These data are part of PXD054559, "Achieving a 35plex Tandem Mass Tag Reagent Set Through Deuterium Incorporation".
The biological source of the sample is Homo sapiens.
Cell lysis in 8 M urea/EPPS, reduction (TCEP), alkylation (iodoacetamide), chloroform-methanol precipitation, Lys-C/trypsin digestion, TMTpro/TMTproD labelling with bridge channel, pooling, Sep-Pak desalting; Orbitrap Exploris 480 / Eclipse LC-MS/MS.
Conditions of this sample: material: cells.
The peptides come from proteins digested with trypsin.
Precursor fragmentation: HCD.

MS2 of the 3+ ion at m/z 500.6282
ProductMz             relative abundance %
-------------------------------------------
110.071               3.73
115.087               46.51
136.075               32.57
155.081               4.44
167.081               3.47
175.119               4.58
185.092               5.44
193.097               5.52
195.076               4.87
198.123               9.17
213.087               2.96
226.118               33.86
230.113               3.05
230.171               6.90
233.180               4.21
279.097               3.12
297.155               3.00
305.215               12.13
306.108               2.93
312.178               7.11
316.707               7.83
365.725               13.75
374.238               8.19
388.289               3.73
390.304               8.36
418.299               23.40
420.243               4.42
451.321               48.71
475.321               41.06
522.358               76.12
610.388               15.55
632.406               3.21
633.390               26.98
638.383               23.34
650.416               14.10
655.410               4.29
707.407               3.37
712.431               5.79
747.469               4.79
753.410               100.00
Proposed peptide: [+304.2071]-LGYDPQAK[+304.2071] (0.99)
Mods: a TMTpro tag on the N-terminus and a TMTpro tag on K8
Elemental formula: C56[13C]14H112N12[15N]4O19
Calculated monoisotopic mass: 1498.8641 Da
Taxon: Homo sapiens
Residues the ladder does not order: none
Matched peaks: immonium Y (136.08) | int(DP-CO) (185.09) | int(PQ-CO) (198.12) | int(DP) (213.09) | int(PQ) (226.12) | int(YD) (279.10) | int(PQA) (297.16) | intact tag (305.22) | y4-NH3²⁺ (365.73) | y4²⁺ (374.24) | a1 (390.30) | b1 (418.30) | y1 (451.32) | b2 (475.32) | y2 (522.36) | a3 (610.39) | y3-H2O (632.41) | y3-NH3 (633.39) | b3 (638.38) | y3 (650.42) | y4 (747.47) | b4 (753.41)